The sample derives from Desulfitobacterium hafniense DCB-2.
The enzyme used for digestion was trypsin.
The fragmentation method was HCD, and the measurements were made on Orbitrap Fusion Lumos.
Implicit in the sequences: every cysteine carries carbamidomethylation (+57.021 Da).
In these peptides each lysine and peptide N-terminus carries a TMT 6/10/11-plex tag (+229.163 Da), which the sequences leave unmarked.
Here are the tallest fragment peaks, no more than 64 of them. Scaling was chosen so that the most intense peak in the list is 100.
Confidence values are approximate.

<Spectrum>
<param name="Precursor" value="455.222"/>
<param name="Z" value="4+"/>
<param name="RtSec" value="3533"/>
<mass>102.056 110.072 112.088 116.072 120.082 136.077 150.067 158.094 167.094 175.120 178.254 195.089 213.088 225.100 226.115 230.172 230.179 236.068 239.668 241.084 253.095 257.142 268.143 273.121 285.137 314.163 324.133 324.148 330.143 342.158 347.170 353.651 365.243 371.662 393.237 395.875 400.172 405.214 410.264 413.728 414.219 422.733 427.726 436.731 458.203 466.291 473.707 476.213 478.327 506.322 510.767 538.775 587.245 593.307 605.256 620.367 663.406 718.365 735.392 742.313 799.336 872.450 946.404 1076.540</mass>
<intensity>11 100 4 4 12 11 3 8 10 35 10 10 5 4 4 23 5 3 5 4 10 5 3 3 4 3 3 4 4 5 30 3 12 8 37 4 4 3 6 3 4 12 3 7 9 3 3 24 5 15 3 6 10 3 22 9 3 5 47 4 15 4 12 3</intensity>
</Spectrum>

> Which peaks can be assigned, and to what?
175.120: y1, 347.170: y3, 476.213: y4, 605.256: y5, 742.313: y6, 371.662: y6(2+), 799.336: y7, 400.172: y7(2+), 946.404: y8, 473.707: y8(2+), 393.237: b1, 506.322: b2, 620.367: b3, 735.392: b4, 872.450: b5, 436.731: b5(2+), 1076.540: b7, 538.775: b7(2+), 158.094: y1-NH3, 273.121: y2-NH3, 330.143: y3-NH3, 458.203: y4-H2O, 587.245: y5-H2O, 718.365: b4-NH3, 427.726: b5-H2O(2+), 365.243: a1, 478.327: a2, 167.094: int(GH-CO), 195.089: int(GH), 225.100: int(DH-CO), 253.095: int(DH), 257.142: int(HF-CO), 285.137: int(HF), 324.133: int(GHE), 342.158: int(HFG), 102.056: E immonium, 110.072: H immonium, 112.088: R-NH3 immonium, 120.082: F immonium, 136.077: Y immonium, 230.172: whole tag

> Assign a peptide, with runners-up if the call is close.
YINDHFGHEEGDR, very likely

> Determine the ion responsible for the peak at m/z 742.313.
m/z: 742.313 | Ion: y6 | Description: the last 6 residues (HEEGDR), charge 1+